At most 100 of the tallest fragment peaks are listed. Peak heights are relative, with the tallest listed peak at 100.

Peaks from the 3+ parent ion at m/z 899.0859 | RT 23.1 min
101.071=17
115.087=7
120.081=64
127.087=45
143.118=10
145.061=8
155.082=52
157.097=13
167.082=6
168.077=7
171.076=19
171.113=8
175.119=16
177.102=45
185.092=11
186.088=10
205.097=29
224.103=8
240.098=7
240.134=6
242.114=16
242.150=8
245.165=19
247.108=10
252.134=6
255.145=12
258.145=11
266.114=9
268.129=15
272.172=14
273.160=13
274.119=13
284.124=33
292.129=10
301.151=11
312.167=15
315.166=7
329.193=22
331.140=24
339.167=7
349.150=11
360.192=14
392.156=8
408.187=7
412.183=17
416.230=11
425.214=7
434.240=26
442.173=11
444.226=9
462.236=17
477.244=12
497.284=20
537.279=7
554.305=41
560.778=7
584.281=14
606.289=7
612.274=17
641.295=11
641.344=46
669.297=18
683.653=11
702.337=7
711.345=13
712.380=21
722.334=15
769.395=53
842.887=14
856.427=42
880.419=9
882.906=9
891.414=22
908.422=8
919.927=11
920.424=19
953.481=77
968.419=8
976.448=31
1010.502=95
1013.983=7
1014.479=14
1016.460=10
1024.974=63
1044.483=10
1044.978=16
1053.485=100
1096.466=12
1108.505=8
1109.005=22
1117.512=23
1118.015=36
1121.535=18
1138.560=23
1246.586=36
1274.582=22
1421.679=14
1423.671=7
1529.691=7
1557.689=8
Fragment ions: -
Top candidate: unassigned

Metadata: The digest was prepared with trypsin. Note that the instrument was Q Exactive.